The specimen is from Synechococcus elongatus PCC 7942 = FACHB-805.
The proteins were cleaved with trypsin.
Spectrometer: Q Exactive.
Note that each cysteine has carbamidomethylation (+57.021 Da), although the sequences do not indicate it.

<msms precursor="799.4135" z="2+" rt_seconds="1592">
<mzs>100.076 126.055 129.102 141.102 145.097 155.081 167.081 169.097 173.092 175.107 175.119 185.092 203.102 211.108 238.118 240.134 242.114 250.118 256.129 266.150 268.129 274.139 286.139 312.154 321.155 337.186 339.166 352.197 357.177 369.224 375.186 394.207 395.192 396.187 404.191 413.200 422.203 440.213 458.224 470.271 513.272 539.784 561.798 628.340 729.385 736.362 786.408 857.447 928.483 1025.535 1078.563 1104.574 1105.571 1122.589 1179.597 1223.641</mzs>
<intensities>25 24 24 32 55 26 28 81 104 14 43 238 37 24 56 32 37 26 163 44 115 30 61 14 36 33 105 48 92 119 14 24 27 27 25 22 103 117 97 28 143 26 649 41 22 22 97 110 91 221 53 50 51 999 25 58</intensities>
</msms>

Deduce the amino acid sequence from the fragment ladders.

The precursor sits at m/z 799.4135 with charge 2+, so the neutral mass is 1596.812 Da.

y series, C-terminal residue first, counted from water plus a proton (19.018):
y1 175.119: +156.101 = R
y3 369.224: +194.105 = possibly P + P
y4 470.271: +101.047 = T
y6 628.340: +158.069 = tentatively A + S, or G + T, order unknown
y7 729.385: +101.045 = T
y8 786.408: +57.023 = G
y9 857.447: +71.039 = A
y10 928.483: +71.036 = A
y11 1025.535: +97.052 = P
y12 1122.589: +97.054 = P
y13 1223.641: +101.052 = T
Delta mass, final y ion to intact peptide (MH+): 374.18 = a gap, left open

The b series is read from the N-terminus and starts from a proton (1.007):
b2 173.092: +172.085 = tentatively A + T, order unknown
b3 274.139: +101.047 = T
b4 375.186: +101.047 = T

That gives [172.085]TTTPPAAGT[158.069]T[194.105]R; these steps do not settle the rest.

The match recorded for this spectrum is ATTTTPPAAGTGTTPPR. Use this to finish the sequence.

172.085 Da is AT, whose residues add up to 172.085.
158.069 Da is GT, whose residues add up to 158.069.
194.105 Da is PP, whose residues add up to 194.106.
Peptide mass: 1596.811 Da (calculated).

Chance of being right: 99%
Fragment ions: 141.102 int. PA-CO; 145.097 a2; 155.081 b2-H2O; 169.097 int. PA; 173.092 b2; 175.107 int. TT-CO; 175.119 y1; 185.092 int. TT-H2O; 203.102 int. TT; 240.134 int. PAA; 256.129 b3-H2O; 266.150 int. PPA; 274.139 b3; 337.186 int. PPAA; 352.197 y3-NH3; 357.177 b4-H2O; 369.224 y3; 375.186 b4; 394.207 int. PPAAG; 458.224 b5-H2O; 470.271 y4; 513.272 y11^2+; 561.798 y12^2+; 628.340 y6; 729.385 y7; 786.408 y8; 857.447 y9; 928.483 y10; 1025.535 y11; 1104.574 y12-H2O; 1105.571 y12-NH3; 1122.589 y12; 1223.641 y13